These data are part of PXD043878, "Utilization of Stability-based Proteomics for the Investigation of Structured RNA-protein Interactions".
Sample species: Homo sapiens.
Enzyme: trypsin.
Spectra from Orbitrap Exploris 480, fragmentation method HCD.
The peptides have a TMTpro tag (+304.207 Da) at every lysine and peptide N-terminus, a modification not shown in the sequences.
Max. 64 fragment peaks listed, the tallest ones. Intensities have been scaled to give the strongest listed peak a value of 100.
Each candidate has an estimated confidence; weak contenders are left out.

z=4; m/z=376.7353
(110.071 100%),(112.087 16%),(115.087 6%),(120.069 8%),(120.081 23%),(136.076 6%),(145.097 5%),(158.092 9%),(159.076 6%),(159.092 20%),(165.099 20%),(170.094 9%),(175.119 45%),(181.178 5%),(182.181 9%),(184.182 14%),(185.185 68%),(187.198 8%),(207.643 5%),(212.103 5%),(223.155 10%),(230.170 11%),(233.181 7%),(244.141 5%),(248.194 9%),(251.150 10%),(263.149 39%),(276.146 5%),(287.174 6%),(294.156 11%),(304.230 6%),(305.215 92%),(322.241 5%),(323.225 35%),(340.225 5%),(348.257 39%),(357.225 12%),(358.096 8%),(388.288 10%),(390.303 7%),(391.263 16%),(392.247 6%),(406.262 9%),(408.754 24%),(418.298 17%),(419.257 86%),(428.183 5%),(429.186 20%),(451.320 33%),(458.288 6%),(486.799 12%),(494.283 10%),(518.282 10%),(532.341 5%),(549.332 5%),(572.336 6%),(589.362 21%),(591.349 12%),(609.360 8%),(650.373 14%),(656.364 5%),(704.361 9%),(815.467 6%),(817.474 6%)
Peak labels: 305.215 cleaved tag | 175.119 y1 | 408.754 b4(2+) | 589.362 y5 | 112.087 R-NH3 immonium | 486.799 y8(2+) | 158.092 y1-NH3 | 458.288 b5(2+) | 572.336 y5-NH3 | 532.341 b2
Proposed sequence: VQRQVTSLLR (good, 90%)
Calculated monoisotopic mass: 1502.9218 Da | Error: -6.4 ppm | Share of listed intensity explained: 22% | Bond coverage: 4 of 9 | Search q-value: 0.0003 | Protein match: E3 ubiquitin-protein ligase MYCBP2 (MYCBP2, O75592) | Residues: 4054-4063 | Observed mass: 1502.912 Da